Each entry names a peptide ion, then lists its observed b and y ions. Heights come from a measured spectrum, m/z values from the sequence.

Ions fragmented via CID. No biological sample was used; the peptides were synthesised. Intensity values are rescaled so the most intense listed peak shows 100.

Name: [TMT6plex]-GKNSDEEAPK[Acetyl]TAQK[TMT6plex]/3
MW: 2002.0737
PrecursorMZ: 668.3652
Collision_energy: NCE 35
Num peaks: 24
338.713 2 y4²⁺
376.276 12 y1
415.287 1 b2
472.292 100 y6²⁺
495.241 3 b7²⁺
504.334 20 y2
507.811 18 y7²⁺
530.759 31 b8²⁺
572.332 2 y8²⁺
575.371 14 y3
579.285 2 b9²⁺
616.362 2 b4
636.854 8 y9²⁺
676.419 15 y4
714.862 21 b11²⁺
731.389 2 b5
750.381 27 b12²⁺
814.410 17 b13²⁺
846.525 2 y5
860.431 2 b6
943.577 27 y6
989.474 7 b7
1014.615 2 y7
1060.511 34 b8

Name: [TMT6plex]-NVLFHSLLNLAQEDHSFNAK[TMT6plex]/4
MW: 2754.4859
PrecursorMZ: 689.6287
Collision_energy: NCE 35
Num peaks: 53
344.213 4 b1
376.276 23 y1
420.750 36 b5²⁺
443.282 11 b2
447.313 15 y2
459.232 2 y10³⁺
464.266 57 b6²⁺
466.761 20 y6²⁺
496.926 1 y11³⁺
520.808 27 b7²⁺
524.275 16 y7²⁺
534.941 3 y12³⁺
556.366 23 b3
561.356 31 y3
572.635 3 y13³⁺
577.350 49 b8²⁺
588.796 8 y8²⁺
610.330 4 y14³⁺
634.372 62 b9²⁺
639.341 11 y15³⁺
652.825 14 y9²⁺
654.353 24 b15³⁺
683.364 3 b16³⁺
703.434 53 b4
708.424 32 y4
726.432 17 b11²⁺
732.386 9 b17³⁺
744.886 18 y11²⁺
770.401 19 b18³⁺
771.745 3 y18³⁺
790.462 12 b12²⁺
794.080 17 b19³⁺
795.456 36 y5
801.907 100 y12²⁺
804.767 3 y19³⁺
840.493 9 b5
854.983 20 b13²⁺
858.449 84 y13²⁺
912.496 23 b14²⁺
914.991 45 y14²⁺
927.525 3 b6
932.515 6 y6
958.507 71 y15²⁺
1024.542 1 b16²⁺
1027.037 7 y16²⁺
1040.609 2 b7
1047.542 3 y7
1098.076 1 b17²⁺
1100.571 1 y17²⁺
1153.693 1 b8
1155.097 1 b18²⁺
1176.585 3 y8
1304.643 1 y9

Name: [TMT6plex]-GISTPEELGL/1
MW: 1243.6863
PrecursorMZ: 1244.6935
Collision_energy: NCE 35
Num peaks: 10
400.276 10 b2
487.308 17 b3
560.293 12 y5
588.355 49 b4
657.345 9 y6
758.393 1 y7
814.451 30 b6
943.493 100 b7
1056.578 87 b8
1113.599 38 b9

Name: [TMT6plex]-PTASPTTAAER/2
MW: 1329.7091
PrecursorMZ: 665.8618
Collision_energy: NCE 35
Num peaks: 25
274.145 22 y5²⁺
304.162 3 y2
324.669 3 y6²⁺
327.223 3 b1
373.196 3 y7²⁺
375.199 7 y3
416.712 4 y8²⁺
428.271 34 b2
446.236 13 y4
452.230 4 y9²⁺
499.308 46 b3
502.754 4 y10²⁺
547.283 19 y5
586.340 85 b4
648.331 100 y6
683.393 3 b5
745.384 64 y7
784.440 19 b6
832.416 57 y8
885.488 27 b7
903.453 43 y9
956.525 33 b8
1004.501 25 y10
1027.562 31 b9
1156.605 78 b10

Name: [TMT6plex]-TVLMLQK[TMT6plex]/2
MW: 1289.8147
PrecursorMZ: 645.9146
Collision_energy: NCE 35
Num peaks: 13
331.218 45 b1
376.276 49 y1
430.286 66 b2
431.275 10 y5²⁺
504.334 58 y2
543.370 91 b3
617.418 79 y3
674.411 68 b4
748.459 90 y4
787.495 56 b5
861.543 100 y5
915.553 37 b6
960.611 55 y6

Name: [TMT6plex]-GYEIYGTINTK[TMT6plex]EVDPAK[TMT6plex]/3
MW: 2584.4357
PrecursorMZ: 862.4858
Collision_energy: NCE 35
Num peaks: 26
376.276 9 y1
447.313 2 y2
450.255 1 b2
544.366 43 y3
579.298 7 b3
659.393 3 y4
673.408 2 y8²⁺
692.382 6 b4
730.430 3 y9²⁺
758.461 2 y5
837.496 1 y11²⁺
849.977 2 b11²⁺
887.504 2 y6
912.466 1 b6
914.498 10 b12²⁺
947.538 5 y13²⁺
964.032 6 b13²⁺
1004.080 3 y14²⁺
1013.514 5 b7
1021.546 100 b14²⁺
1068.601 2 y15²⁺
1105.591 1 b16²⁺
1126.598 1 b8
1150.133 1 y16²⁺
1240.641 1 b9
1341.689 1 b10

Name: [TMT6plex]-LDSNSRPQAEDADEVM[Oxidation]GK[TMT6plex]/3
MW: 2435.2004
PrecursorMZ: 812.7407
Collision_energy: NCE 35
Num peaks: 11
433.297 6 y2
458.281 19 b2
664.344 12 b10²⁺
721.857 100 b11²⁺
757.376 6 b12²⁺
814.889 12 b13²⁺
879.411 25 b14²⁺
928.945 19 b15²⁺
989.971 19 y16²⁺
994.508 19 y7
1109.535 12 y8

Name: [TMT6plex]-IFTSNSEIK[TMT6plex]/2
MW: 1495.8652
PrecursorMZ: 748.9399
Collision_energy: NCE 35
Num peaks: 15
343.254 5 b1
489.360 53 y2
490.323 65 b2
591.370 27 b3
618.402 15 y3
678.402 13 b4
705.434 24 y4
792.445 22 b5
819.477 27 y5
879.477 14 b6
906.509 53 y6
1007.557 65 y7
1008.520 85 b7
1121.604 36 b8
1154.625 100 y8

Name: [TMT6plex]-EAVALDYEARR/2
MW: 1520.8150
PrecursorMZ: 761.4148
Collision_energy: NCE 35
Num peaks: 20
331.220 3 y2
359.213 8 b1
402.257 8 y3
430.250 6 b2
529.318 10 b3
582.312 16 y10²⁺
600.355 9 b4
674.359 25 b10²⁺
694.363 66 y5
713.440 11 b5
809.390 2 y6
828.466 100 b6
922.474 2 y7
991.530 3 b7
993.511 4 y8
1092.580 2 y9
1120.572 15 b8
1163.617 3 y10
1191.609 3 b9
1347.711 39 b10

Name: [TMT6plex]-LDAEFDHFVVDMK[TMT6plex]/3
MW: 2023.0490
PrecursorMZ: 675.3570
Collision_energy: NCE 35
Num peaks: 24
343.254 4 b1
376.276 15 y1
458.281 7 b2
507.316 37 y2
529.318 52 b3
552.807 10 y7²⁺
602.795 100 b8²⁺
610.321 2 y8²⁺
622.343 41 y3
652.330 82 b9²⁺
658.361 14 b4
683.855 2 y9²⁺
701.864 25 b10²⁺
721.412 62 y4
748.376 1 y10²⁺
759.377 47 b11²⁺
783.895 6 y11²⁺
805.429 4 b5
820.480 45 y5
824.898 4 b12²⁺
841.408 2 y12²⁺
920.456 29 b6
967.548 14 y6
1057.515 5 b7